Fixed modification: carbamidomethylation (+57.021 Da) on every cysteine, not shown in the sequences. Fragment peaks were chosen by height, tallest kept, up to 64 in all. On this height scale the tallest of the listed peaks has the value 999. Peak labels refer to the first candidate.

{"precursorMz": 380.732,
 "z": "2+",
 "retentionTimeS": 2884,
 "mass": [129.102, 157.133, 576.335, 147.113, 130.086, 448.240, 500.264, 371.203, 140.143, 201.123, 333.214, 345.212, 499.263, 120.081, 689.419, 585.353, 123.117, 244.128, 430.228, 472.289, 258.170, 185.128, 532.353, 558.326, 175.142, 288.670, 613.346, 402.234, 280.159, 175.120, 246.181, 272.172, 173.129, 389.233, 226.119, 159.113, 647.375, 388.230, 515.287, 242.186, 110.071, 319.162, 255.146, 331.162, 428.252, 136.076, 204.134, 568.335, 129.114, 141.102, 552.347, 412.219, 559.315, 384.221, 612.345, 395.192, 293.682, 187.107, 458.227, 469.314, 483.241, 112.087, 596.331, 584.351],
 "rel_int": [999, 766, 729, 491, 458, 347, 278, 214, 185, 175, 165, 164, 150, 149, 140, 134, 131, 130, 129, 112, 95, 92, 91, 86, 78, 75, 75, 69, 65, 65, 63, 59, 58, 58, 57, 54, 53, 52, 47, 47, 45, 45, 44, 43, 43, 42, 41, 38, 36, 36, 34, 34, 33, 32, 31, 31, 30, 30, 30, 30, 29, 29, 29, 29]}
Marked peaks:
m/z 147.11: y1 +K
m/z 246.18: y2 +V
m/z 333.21: y3 +S
m/z 448.24: y4 +D
m/z 576.34: y5 +K
m/z 288.67: y5++
m/z 689.42: y6 +L
m/z 345.21: y6++
m/z 185.13: b2 +AL
m/z 428.25: b4 +KD
m/z 515.29: b5 +S
m/z 129.10: y1-H2O
m/z 130.09: y1-NH3
m/z 430.23: y4-H2O
m/z 558.33: y5-H2O
m/z 280.16: y5-NH3++
m/z 157.13: a2
m/z 159.11: internal SV-CO
m/z 187.11: internal SV
m/z 242.19: internal LK
m/z 244.13: internal KD
m/z 331.16: internal KDS
Rank 1: ALKDSVK (very high, 99%)
PTMs: none | Molecular formula: C33H61N9O11 | Theoretical neutral mass: 759.4491 Da | Share of listed intensity explained: 63% | Bond coverage: 6 of 6 | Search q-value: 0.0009 | Protein: DNA-binding protein HU-alpha (hupA, A0A191W6X7) | Position in protein: 84-90 | Species: Vibrio anguillarum | Measured neutral mass: 759.449 Da | Residues the ladder does not order: none

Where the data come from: The study covers Vibrio anguillarum and Elsinorevirus NO16. Purified virions were digested with trypsin on S-Trap; a 60 kDa gel band was digested in-gel with trypsin. NanoLC on a C18 column, 47 min gradient, Orbitrap Exploris 240, DDA top 20, HCD, positive mode. Experimental condition: strain: NO16; material: purified virions; extract: S-Trap trypsin digestion; genome: MH730557. Proteins were subjected to digestion with trypsin. Acquisition: HCD on Orbitrap Exploris 240.